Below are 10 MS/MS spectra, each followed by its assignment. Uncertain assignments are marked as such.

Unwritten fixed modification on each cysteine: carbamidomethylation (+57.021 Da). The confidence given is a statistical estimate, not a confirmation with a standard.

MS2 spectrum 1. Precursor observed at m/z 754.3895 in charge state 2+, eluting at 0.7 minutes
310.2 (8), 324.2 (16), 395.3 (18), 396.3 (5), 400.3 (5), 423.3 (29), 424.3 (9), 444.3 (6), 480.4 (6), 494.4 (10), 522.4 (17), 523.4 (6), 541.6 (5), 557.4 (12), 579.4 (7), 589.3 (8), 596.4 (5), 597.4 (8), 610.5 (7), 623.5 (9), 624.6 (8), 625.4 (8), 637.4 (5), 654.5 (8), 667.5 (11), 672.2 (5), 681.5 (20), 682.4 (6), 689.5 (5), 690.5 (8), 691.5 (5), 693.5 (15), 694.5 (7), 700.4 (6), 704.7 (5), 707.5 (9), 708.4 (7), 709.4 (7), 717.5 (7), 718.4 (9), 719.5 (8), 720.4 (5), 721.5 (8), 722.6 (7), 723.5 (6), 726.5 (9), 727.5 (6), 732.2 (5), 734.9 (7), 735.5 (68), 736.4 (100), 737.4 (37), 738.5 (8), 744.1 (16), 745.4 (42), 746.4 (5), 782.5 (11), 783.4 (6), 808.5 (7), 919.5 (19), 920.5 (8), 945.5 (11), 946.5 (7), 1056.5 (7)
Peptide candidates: not identified
Neutral mass: 1506.764 Da

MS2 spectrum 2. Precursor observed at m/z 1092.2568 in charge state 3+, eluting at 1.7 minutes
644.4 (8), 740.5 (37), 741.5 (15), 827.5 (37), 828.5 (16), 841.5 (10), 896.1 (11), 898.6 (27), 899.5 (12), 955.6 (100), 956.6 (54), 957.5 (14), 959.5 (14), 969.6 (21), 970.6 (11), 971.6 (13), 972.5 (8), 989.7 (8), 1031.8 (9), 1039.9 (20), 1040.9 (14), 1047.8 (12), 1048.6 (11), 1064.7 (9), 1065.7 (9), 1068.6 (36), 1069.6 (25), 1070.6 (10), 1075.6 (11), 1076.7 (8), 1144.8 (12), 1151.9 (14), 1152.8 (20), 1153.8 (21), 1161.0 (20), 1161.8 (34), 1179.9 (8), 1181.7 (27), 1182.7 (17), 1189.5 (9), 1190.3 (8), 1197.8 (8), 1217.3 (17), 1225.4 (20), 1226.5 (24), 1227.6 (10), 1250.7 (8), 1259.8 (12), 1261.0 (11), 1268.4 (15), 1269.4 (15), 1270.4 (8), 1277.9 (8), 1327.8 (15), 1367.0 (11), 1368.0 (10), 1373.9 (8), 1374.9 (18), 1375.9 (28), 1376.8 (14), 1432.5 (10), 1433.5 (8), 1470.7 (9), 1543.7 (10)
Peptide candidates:
1. LIAQN(deam)PVSYNFHVPLADGGVLLGASPELLLR, 40%
2. LIAQ(deam)NPVSYNFHVPLADGGVLLGASPELLLR, 30%
3. LIAQNPVSYN(deam)FHVPLADGGVLLGASPELLLR, 15%
The fragments leave the site open.
Neutral mass: 3273.749 Da
What each peak is (first sequence):
644.4 8 n/a
740.5 37 y6
741.5 15 y6 isotope
827.5 37 y7
828.5 16 y7 isotope
841.5 10 n/a
896.1 11 y18 2+
898.6 27 y8
899.5 12 y8 isotope
955.6 100 y9
956.6 54 y9 isotope
957.5 14 n/a
959.5 14 a9
969.6 21 b18 2+ or b9-H2O
970.6 11 n/a
971.6 13 n/a
972.5 8 n/a
989.7 8 n/a
1031.8 9 n/a
1039.9 20 n/a
1040.9 14 n/a
1047.8 12 b20 2+
1048.6 11 n/a
1064.7 9 n/a
1065.7 9 n/a
1068.6 36 y10
1069.6 25 y10 isotope
1070.6 10 n/a
1075.6 11 n/a
1076.7 8 n/a
1144.8 12 y22 2+
1151.9 14 n/a
1152.8 20 n/a
1153.8 21 n/a
1161.0 20 b22 2+
1161.8 34 n/a
1179.9 8 n/a
1181.7 27 y11
1182.7 17 y11 isotope
1189.5 9 b23 2+
1190.3 8 n/a
1197.8 8 n/a
1217.3 17 n/a
1225.4 20 n/a
1226.5 24 y23 2+
1227.6 10 n/a
1250.7 8 n/a
1259.8 12 n/a
1261.0 11 n/a
1268.4 15 b25 2+
1269.4 15 n/a
1270.4 8 n/a
1277.9 8 n/a
1327.8 15 n/a
1367.0 11 n/a
1368.0 10 n/a
1373.9 8 n/a
1374.9 18 n/a
1375.9 28 n/a
1376.8 14 n/a
1432.5 10 n/a
1433.5 8 n/a
1470.7 9 n/a
1543.7 10 n/a

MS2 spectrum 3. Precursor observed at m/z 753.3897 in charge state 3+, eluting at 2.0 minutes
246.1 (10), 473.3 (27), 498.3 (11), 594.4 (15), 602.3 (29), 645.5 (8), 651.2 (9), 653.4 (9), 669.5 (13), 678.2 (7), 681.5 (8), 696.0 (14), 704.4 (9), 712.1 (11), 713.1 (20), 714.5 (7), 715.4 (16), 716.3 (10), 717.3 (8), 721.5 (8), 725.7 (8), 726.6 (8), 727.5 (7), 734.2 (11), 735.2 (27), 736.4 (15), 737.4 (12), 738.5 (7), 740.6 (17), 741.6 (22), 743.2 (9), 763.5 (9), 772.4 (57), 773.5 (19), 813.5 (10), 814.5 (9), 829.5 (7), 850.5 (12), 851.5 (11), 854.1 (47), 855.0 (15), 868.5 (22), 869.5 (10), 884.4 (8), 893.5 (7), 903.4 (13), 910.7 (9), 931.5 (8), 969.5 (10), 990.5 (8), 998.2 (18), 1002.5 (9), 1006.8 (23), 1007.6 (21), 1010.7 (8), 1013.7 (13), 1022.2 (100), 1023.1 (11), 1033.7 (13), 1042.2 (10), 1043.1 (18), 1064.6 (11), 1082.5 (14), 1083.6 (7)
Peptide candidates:
1. NTPVSE(me)LITLGESMGLENLAR, 80%
Neutral mass: 2257.147 Da
What each peak is:
246.1 10 y2
473.3 27 y4
498.3 11 n/a
594.4 15 n/a
602.3 29 y5
645.5 8 y12 2+
651.2 9 n/a
653.4 9 n/a
669.5 13 b13-H2O 2+
678.2 7 b13 2+
681.5 8 n/a
696.0 14 y13 2+
704.4 9 n/a
712.1 11 n/a
713.1 20 n/a
714.5 7 n/a
715.4 16 y6
716.3 10 n/a
717.3 8 n/a
721.5 8 n/a
725.7 8 n/a
726.6 8 n/a
727.5 7 n/a
734.2 11 n/a
735.2 27 n/a
736.4 15 n/a
737.4 12 n/a
738.5 7 n/a
740.6 17 n/a
741.6 22 n/a
743.2 9 n/a
763.5 9 b15-H2O 2+
772.4 57 y7
773.5 19 y7 isotope
813.5 10 n/a
814.5 9 n/a
829.5 7 n/a
850.5 12 n/a
851.5 11 n/a
854.1 47 n/a
855.0 15 n/a
868.5 22 b8
869.5 10 b8 isotope
884.4 8 n/a
893.5 7 b17 2+
903.4 13 y8
910.7 9 n/a
931.5 8 n/a
969.5 10 b9
990.5 8 y9
998.2 18 n/a
1002.5 9 n/a
1006.8 23 n/a
1007.6 21 n/a
1010.7 8 n/a
1013.7 13 n/a
1022.2 100 y19 2+
1023.1 11 n/a
1033.7 13 b20-H2O 2+
1042.2 10 n/a
1043.1 18 n/a
1064.6 11 b10-H2O
1082.5 14 n/a
1083.6 7 n/a

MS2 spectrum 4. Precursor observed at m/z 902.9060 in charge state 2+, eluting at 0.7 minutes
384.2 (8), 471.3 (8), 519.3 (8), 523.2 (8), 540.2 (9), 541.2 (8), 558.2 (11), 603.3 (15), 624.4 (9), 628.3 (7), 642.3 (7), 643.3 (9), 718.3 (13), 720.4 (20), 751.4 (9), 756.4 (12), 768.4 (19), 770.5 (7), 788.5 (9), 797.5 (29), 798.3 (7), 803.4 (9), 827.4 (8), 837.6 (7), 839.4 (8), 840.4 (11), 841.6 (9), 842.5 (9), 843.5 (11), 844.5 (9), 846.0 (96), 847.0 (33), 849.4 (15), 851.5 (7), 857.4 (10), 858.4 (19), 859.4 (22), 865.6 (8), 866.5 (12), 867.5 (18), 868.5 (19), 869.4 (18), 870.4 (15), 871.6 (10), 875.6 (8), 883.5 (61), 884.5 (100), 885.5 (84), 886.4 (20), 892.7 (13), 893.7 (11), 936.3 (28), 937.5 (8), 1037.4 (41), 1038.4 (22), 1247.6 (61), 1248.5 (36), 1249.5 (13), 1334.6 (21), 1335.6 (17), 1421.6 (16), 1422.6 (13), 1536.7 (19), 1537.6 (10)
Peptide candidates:
1. NPGN(deam)SSPITSESNSIDGK, 95%
Theoretical neutral mass: 1803.8123 Da
Precursor mass error: -8.2 ppm
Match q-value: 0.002
Neutral mass: 1803.797 Da
Order not shown by the fragments: P7-I8, S12-N13, S14-K18
What each peak is:
384.2 8 b4
471.3 8 b5
519.3 8 y5
523.2 8 n/a
540.2 9 b6-H2O
541.2 8 n/a
558.2 11 b6
603.3 15 n/a
624.4 9 y12 2+
628.3 7 n/a
642.3 7 n/a
643.3 9 n/a
718.3 13 n/a
720.4 20 y7
751.4 9 b8-NH3
756.4 12 n/a
768.4 19 b8
770.5 7 n/a
788.5 9 n/a
797.5 29 y16 2+
798.3 7 n/a
803.4 9 n/a
827.4 8 n/a
837.6 7 n/a
839.4 8 n/a
840.4 11 n/a
841.6 9 n/a
842.5 9 n/a
843.5 11 n/a
844.5 9 n/a
846.0 96 y17 2+
847.0 33 n/a
849.4 15 y8
851.5 7 b9-H2O
857.4 10 n/a
858.4 19 n/a
859.4 22 n/a
865.6 8 n/a
866.5 12 n/a
867.5 18 n/a
868.5 19 n/a
869.4 18 n/a
870.4 15 n/a
871.6 10 n/a
875.6 8 n/a
883.5 61 n/a
884.5 100 n/a
885.5 84 n/a
886.4 20 n/a
892.7 13 n/a
893.7 11 n/a
936.3 28 y9
937.5 8 y9 isotope
1037.4 41 y10
1038.4 22 y10 isotope
1247.6 61 y12
1248.5 36 y12 isotope
1249.5 13 n/a
1334.6 21 y13
1335.6 17 y13 isotope
1421.6 16 y14
1422.6 13 y14 isotope
1536.7 19 y15
1537.6 10 y15 isotope

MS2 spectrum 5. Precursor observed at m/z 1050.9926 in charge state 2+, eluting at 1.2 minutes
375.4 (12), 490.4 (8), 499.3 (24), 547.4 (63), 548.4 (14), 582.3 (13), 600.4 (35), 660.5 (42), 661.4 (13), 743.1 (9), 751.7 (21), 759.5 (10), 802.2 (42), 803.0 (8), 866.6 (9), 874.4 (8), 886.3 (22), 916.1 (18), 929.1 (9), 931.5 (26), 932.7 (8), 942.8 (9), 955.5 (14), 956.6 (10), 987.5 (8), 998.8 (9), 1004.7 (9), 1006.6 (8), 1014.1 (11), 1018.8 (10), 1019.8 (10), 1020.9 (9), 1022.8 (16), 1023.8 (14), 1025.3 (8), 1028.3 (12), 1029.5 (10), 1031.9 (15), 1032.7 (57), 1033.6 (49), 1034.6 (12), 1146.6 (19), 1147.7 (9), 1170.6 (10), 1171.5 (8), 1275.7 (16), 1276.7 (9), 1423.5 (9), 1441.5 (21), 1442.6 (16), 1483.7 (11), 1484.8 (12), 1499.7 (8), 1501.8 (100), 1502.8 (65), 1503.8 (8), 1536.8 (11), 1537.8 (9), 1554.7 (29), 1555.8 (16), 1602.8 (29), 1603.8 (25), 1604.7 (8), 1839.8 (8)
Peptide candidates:
1. (ac)-VEVETPEENTGDVIGDLSR, 85%
Theoretical neutral mass: 2099.9859 Da
Precursor mass error: -7.2 ppm
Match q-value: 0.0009
Neutral mass: 2099.971 Da
Order not shown by the fragments: V1-E2, P6-E7, S18-R19
What each peak is:
375.4 12 y3
490.4 8 y4
499.3 24 b4
547.4 63 y5
548.4 14 y5 isotope
582.3 13 b5-H2O
600.4 35 b5
660.5 42 y6
661.4 13 y6 isotope
743.1 9 n/a
751.7 21 y14 2+
759.5 10 y7
802.2 42 y15 2+
803.0 8 n/a
866.6 9 y16 2+
874.4 8 y8
886.3 22 n/a
916.1 18 y17 2+
929.1 9 n/a
931.5 26 y9
932.7 8 n/a
942.8 9 n/a
955.5 14 b8
956.6 10 b8 isotope
987.5 8 n/a
998.8 9 n/a
1004.7 9 n/a
1006.6 8 n/a
1014.1 11 n/a
1018.8 10 n/a
1019.8 10 n/a
1020.9 9 n/a
1022.8 16 n/a
1023.8 14 n/a
1025.3 8 n/a
1028.3 12 n/a
1029.5 10 n/a
1031.9 15 n/a
1032.7 57 y10
1033.6 49 n/a
1034.6 12 n/a
1146.6 19 y11
1147.7 9 y11 isotope
1170.6 10 b10
1171.5 8 b10 isotope
1275.7 16 y12
1276.7 9 y12 isotope
1423.5 9 n/a
1441.5 21 n/a
1442.6 16 n/a
1483.7 11 y14-H2O
1484.8 12 y14-NH3
1499.7 8 n/a
1501.8 100 y14
1502.8 65 y14 isotope
1503.8 8 n/a
1536.8 11 b14-H2O
1537.8 9 b14-H2O isotope
1554.7 29 b14
1555.8 16 b14 isotope
1602.8 29 y15
1603.8 25 y15 isotope
1604.7 8 n/a
1839.8 8 b17

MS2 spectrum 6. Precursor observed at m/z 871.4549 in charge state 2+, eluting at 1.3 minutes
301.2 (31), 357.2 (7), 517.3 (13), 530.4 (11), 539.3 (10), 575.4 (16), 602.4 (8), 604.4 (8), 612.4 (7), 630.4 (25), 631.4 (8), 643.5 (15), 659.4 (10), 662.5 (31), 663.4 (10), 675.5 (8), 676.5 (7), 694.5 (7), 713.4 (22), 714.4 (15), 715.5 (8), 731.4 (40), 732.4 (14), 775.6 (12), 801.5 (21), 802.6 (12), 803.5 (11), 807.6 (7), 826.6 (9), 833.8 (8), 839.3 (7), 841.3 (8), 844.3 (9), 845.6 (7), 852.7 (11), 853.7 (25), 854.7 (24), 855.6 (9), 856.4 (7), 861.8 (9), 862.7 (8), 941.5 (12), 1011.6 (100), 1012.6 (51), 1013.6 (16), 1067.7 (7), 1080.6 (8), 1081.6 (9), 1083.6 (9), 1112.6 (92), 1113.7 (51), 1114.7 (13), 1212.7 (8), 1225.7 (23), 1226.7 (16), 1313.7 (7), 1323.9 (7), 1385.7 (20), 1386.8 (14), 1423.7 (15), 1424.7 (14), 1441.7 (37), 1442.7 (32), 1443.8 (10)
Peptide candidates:
1. N(deam)GLACITPISALTQPGK, 98%
Theoretical neutral mass: 1740.9080 Da
Precursor mass error: -7.3 ppm
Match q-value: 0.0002
Neutral mass: 1740.895 Da
Order not shown by the fragments: N1-A4, P8-I9, S10-A11, P15-K17
What each peak is:
301.2 31 y3
357.2 7 b4
517.3 13 b5
530.4 11 y5
539.3 10 n/a
575.4 16 n/a
602.4 8 a6
604.4 8 y12-H2O 2+
612.4 7 b6-H2O
630.4 25 b6
631.4 8 b6 isotope
643.5 15 y6
659.4 10 n/a
662.5 31 n/a
663.4 10 n/a
675.5 8 n/a
676.5 7 n/a
694.5 7 n/a
713.4 22 b7-H2O
714.4 15 n/a
715.5 8 n/a
731.4 40 b7
732.4 14 b7 isotope
775.6 12 n/a
801.5 21 y8
802.6 12 y8 isotope
803.5 11 n/a
807.6 7 n/a
826.6 9 n/a
833.8 8 n/a
839.3 7 n/a
841.3 8 n/a
844.3 9 n/a
845.6 7 n/a
852.7 11 n/a
853.7 25 n/a
854.7 24 n/a
855.6 9 n/a
856.4 7 n/a
861.8 9 n/a
862.7 8 n/a
941.5 12 b9
1011.6 100 y10
1012.6 51 y10 isotope
1013.6 16 n/a
1067.7 7 n/a
1080.6 8 n/a
1081.6 9 b11-H2O
1083.6 9 n/a
1112.6 92 y11
1113.7 51 y11 isotope
1114.7 13 n/a
1212.7 8 b12
1225.7 23 y12
1226.7 16 y12 isotope
1313.7 7 b13
1323.9 7 n/a
1385.7 20 y13
1386.8 14 y13 isotope
1423.7 15 b14-H2O
1424.7 14 b14-H2O isotope
1441.7 37 b14
1442.7 32 b14 isotope
1443.8 10 n/a

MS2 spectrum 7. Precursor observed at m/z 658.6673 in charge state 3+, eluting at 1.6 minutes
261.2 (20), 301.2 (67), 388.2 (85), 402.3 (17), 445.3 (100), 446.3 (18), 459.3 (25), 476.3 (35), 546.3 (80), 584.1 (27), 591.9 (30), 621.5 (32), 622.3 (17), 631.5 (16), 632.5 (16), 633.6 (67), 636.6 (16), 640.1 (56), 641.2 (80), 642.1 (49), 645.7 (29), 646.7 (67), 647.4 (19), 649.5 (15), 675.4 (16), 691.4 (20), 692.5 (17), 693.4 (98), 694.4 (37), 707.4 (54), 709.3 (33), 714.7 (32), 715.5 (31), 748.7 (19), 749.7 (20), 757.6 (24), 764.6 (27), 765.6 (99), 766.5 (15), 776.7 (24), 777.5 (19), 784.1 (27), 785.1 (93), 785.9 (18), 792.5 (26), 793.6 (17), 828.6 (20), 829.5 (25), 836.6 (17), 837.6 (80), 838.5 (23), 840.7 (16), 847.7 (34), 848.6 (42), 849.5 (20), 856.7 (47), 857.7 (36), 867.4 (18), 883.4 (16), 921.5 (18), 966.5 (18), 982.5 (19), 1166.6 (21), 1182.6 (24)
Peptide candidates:
1. FLSQP(ox)FFVAEVFTGSPGK, 65%
Neutral mass: 1972.980 Da
What each peak is:
261.2 20 b2
301.2 67 y3
388.2 85 y4
402.3 17 n/a
445.3 100 y5
446.3 18 y5 isotope
459.3 25 b4-NH3
476.3 35 b4
546.3 80 y6
584.1 27 n/a
591.9 30 b10 2+
621.5 32 n/a
622.3 17 n/a
631.5 16 n/a
632.5 16 b11-H2O 2+
633.6 67 n/a
636.6 16 n/a
640.1 56 n/a
641.2 80 b11 2+
642.1 49 n/a
645.7 29 n/a
646.7 67 n/a
647.4 19 n/a
649.5 15 n/a
675.4 16 y7-H2O
691.4 20 n/a
692.5 17 n/a
693.4 98 y7
694.4 37 y7 isotope
707.4 54 n/a
709.3 33 n/a
714.7 32 b12 2+
715.5 31 n/a
748.7 19 n/a
749.7 20 n/a
757.6 24 n/a
764.6 27 n/a
765.6 99 b13 2+
766.5 15 n/a
776.7 24 n/a
777.5 19 n/a
784.1 27 n/a
785.1 93 b14-H2O 2+
785.9 18 n/a
792.5 26 y8
793.6 17 y8 isotope
828.6 20 b15-H2O 2+
829.5 25 n/a
836.6 17 n/a
837.6 80 b15 2+
838.5 23 n/a
840.7 16 n/a
847.7 34 n/a
848.6 42 n/a
849.5 20 n/a
856.7 47 n/a
857.7 36 n/a
867.4 18 n/a
883.4 16 b7
921.5 18 y9
966.5 18 n/a
982.5 19 b8
1166.6 21 n/a
1182.6 24 b10

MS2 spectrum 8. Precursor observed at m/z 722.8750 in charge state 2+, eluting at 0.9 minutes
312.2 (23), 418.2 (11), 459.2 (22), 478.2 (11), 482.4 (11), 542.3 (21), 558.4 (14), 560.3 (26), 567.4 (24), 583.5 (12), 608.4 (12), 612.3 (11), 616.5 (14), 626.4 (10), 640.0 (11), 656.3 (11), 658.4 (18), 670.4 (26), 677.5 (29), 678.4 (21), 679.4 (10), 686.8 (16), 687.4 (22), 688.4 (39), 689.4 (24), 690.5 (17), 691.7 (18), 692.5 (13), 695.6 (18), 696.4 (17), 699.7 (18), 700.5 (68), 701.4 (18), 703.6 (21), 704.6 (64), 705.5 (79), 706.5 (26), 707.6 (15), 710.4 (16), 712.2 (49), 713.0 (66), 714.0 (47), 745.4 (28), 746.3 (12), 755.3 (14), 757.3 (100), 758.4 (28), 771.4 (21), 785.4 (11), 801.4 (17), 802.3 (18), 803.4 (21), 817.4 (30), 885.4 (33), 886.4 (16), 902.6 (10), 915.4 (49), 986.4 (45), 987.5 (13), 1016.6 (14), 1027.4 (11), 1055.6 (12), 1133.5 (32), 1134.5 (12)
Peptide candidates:
1. (ac)-VAVFTQGPNAEAAK, 80%
Neutral mass: 1443.735 Da
What each peak is:
312.2 23 b3
418.2 11 y4
459.2 22 b4
478.2 11 n/a
482.4 11 n/a
542.3 21 b5-H2O
558.4 14 n/a
560.3 26 b5
567.4 24 y11 2+
583.5 12 n/a
608.4 12 n/a
612.3 11 n/a
616.5 14 n/a
626.4 10 n/a
640.0 11 n/a
656.3 11 n/a
658.4 18 n/a
670.4 26 b6-H2O
677.5 29 n/a
678.4 21 n/a
679.4 10 n/a
686.8 16 n/a
687.4 22 n/a
688.4 39 b6
689.4 24 n/a
690.5 17 n/a
691.7 18 n/a
692.5 13 n/a
695.6 18 n/a
696.4 17 n/a
699.7 18 n/a
700.5 68 y7
701.4 18 y7 isotope
703.6 21 n/a
704.6 64 n/a
705.5 79 n/a
706.5 26 n/a
707.6 15 n/a
710.4 16 n/a
712.2 49 n/a
713.0 66 n/a
714.0 47 n/a
745.4 28 b7
746.3 12 b7 isotope
755.3 14 n/a
757.3 100 y8
758.4 28 y8 isotope
771.4 21 n/a
785.4 11 n/a
801.4 17 n/a
802.3 18 n/a
803.4 21 n/a
817.4 30 n/a
885.4 33 y9
886.4 16 y9 isotope
902.6 10 n/a
915.4 49 n/a
986.4 45 y10
987.5 13 y10 isotope
1016.6 14 n/a
1027.4 11 b10
1055.6 12 n/a
1133.5 32 y11
1134.5 12 y11 isotope

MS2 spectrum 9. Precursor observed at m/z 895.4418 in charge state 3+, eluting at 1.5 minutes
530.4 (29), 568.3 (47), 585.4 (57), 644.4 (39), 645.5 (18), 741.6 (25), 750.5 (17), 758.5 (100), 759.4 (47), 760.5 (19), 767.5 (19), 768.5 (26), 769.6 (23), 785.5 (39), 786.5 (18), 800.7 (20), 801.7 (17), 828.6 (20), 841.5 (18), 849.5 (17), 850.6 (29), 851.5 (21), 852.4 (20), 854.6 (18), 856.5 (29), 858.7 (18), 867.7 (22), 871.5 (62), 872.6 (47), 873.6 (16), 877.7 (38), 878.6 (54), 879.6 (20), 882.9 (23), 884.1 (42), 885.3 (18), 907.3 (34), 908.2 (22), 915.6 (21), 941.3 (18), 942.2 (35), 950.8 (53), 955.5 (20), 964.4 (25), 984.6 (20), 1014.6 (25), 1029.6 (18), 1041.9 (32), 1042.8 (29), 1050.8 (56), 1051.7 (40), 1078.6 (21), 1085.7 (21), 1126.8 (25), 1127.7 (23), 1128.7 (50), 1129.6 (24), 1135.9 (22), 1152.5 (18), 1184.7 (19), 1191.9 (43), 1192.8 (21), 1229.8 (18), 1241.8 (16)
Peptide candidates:
1. NANDGISIAQTTEGALNE(me)INNNLQR, 90%
Theoretical neutral mass: 2683.3161 Da
Precursor mass error: -4.7 ppm
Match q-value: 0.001
Neutral mass: 2683.304 Da
Order not shown by the fragments: N1-D4, G5-I6, S7-I8, T12-A15, N22-L23, Q24-R25
What each peak is:
530.4 29 y4
568.3 47 b6-NH3
585.4 57 b6
644.4 39 y5
645.5 18 y5 isotope
741.6 25 n/a
750.5 17 n/a
758.5 100 y6
759.4 47 y6 isotope
760.5 19 n/a
767.5 19 b8-H2O
768.5 26 b8-NH3
769.6 23 n/a
785.5 39 b8
786.5 18 b8 isotope
800.7 20 y14 2+
801.7 17 n/a
828.6 20 n/a
841.5 18 n/a
849.5 17 n/a
850.6 29 n/a
851.5 21 n/a
852.4 20 n/a
854.6 18 y7-NH3
856.5 29 b9
858.7 18 n/a
867.7 22 n/a
871.5 62 y7
872.6 47 n/a
873.6 16 n/a
877.7 38 n/a
878.6 54 n/a
879.6 20 n/a
882.9 23 n/a
884.1 42 n/a
885.3 18 n/a
907.3 34 n/a
908.2 22 n/a
915.6 21 n/a
941.3 18 n/a
942.2 35 n/a
950.8 53 y17 2+
955.5 20 n/a
964.4 25 b19 2+
984.6 20 b10
1014.6 25 y8
1029.6 18 n/a
1041.9 32 n/a
1042.8 29 n/a
1050.8 56 y19 2+
1051.7 40 n/a
1078.6 21 n/a
1085.7 21 b11
1126.8 25 n/a
1127.7 23 n/a
1128.7 50 y9
1129.6 24 y9 isotope
1135.9 22 y21 2+
1152.5 18 n/a
1184.7 19 n/a
1191.9 43 b23 2+
1192.8 21 n/a
1229.8 18 n/a
1241.8 16 y10

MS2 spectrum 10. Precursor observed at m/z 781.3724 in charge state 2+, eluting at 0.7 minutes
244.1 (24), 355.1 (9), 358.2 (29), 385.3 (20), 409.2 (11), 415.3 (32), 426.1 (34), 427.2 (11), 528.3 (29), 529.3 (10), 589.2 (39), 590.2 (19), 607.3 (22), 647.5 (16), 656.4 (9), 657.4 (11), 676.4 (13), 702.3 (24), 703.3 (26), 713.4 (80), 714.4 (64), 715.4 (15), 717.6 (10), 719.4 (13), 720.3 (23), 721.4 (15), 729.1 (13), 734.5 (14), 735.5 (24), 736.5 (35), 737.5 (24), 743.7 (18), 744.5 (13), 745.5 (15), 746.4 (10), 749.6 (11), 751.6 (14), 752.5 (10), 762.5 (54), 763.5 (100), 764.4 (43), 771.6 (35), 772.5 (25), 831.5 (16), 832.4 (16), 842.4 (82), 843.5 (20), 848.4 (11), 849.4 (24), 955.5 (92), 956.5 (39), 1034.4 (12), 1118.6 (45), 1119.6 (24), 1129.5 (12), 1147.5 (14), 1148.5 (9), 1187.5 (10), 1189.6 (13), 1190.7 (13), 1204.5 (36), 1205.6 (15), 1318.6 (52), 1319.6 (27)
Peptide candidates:
1. ENEAYLQ(deam)GQLGNPK, 95%
2. ENEAYLQGQ(deam)LGNPK, 5%
The fragments leave the site open.
Theoretical neutral mass: 1560.7420 Da
Precursor mass error: -7.5 ppm
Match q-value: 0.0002
Neutral mass: 1560.730 Da
Order not shown by the fragments: E1-N2, N12-K14
What each peak is (first sequence):
244.1 24 y2 or b2
355.1 9 b3-H2O
358.2 29 y3
385.3 20 n/a
409.2 11 n/a
415.3 32 y4
426.1 34 b4-H2O
427.2 11 n/a
528.3 29 y5
529.3 10 y5 isotope
589.2 39 b5-H2O
590.2 19 n/a
607.3 22 b5
647.5 16 n/a
656.4 9 y6
657.4 11 n/a
676.4 13 n/a
702.3 24 b6-H2O
703.3 26 b6-NH3
713.4 80 y7
714.4 64 n/a
715.4 15 n/a
717.6 10 n/a
719.4 13 n/a
720.3 23 b6
721.4 15 n/a
729.1 13 n/a
734.5 14 n/a
735.5 24 n/a
736.5 35 n/a
737.5 24 n/a
743.7 18 n/a
744.5 13 n/a
745.5 15 n/a
746.4 10 n/a
749.6 11 n/a
751.6 14 n/a
752.5 10 n/a
762.5 54 n/a
763.5 100 n/a
764.4 43 n/a
771.6 35 n/a
772.5 25 n/a
831.5 16 n/a
832.4 16 n/a
842.4 82 y8
843.5 20 y8 isotope
848.4 11 n/a
849.4 24 b7
955.5 92 y9
956.5 39 y9 isotope
1034.4 12 b9
1118.6 45 y10
1119.6 24 y10 isotope
1129.5 12 b10-H2O
1147.5 14 b10
1148.5 9 b10 isotope
1187.5 10 b11-NH3
1189.6 13 y11
1190.7 13 n/a
1204.5 36 b11
1205.6 15 b11 isotope
1318.6 52 y12
1319.6 27 y12 isotope

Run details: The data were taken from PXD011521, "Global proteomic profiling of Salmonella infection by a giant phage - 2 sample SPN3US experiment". Protease used: trypsin. Instrument = LTQ Orbitrap Velos. The fragment scans are low resolution (about ±0.5 m/z).